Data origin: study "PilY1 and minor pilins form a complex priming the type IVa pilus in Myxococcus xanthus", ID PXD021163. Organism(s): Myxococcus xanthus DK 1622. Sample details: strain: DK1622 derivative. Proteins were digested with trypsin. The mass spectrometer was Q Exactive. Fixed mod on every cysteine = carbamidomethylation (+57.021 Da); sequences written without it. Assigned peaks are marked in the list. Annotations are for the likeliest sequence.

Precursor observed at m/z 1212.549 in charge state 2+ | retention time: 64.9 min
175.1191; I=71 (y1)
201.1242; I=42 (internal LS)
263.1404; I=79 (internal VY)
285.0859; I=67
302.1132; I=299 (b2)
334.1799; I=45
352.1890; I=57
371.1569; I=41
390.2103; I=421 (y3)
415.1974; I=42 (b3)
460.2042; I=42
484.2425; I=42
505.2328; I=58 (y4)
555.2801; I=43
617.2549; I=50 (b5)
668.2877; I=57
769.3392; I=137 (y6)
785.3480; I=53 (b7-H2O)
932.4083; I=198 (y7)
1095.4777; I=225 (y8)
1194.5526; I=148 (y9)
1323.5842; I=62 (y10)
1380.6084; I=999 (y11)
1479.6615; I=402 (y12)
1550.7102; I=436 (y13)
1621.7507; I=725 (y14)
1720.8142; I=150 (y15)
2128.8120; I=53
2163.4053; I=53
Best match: WDLSDSVAAVGEVYYTYDTNR (very high)
PTMs: none; Monoisotopic mass: 2423.0917 Da; Intensity explained: 90%; Cleavages seen: 16 of 20; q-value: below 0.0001; Residues whose order the peaks leave open: W1-D2, S4-D5, T16-Y17, T19-N20